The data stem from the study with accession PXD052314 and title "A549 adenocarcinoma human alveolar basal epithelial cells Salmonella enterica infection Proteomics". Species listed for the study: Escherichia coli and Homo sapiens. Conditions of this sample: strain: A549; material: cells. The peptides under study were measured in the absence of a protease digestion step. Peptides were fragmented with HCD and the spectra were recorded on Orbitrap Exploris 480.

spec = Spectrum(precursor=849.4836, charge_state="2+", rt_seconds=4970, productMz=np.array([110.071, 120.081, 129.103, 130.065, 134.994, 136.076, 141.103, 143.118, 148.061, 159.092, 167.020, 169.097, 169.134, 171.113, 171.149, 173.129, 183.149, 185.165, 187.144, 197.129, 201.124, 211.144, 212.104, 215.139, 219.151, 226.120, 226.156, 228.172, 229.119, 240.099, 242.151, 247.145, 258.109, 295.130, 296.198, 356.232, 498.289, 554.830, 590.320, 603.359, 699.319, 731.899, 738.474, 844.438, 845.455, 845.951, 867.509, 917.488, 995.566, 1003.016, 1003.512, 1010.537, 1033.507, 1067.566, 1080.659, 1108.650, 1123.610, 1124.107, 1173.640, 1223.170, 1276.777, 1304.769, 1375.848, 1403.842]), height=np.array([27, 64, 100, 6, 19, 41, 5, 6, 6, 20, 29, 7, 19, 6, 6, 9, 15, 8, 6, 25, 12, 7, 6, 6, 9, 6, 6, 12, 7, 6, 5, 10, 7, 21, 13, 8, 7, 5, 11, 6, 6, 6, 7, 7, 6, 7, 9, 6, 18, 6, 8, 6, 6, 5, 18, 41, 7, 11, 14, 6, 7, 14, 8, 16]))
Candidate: ARALGLGVEQLPVVFE - 0.99
PTMs: none | Elemental formula: C78H128N20O22 | Explained intensity: 32% | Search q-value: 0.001 | Residues whose order the peaks leave open: A1-E9
Marked peaks:
120.081 immonium F
148.061 y1
242.151 internal ALG
295.130 y2
296.198 internal PVV
498.289 b10^2+
554.830 b11^2+
590.320 y5
603.359 b12^2+
867.509 b9
995.566 b10
1080.659 a11
1108.650 b11
1276.777 a13
1304.769 b13
1375.848 a14
1403.842 b14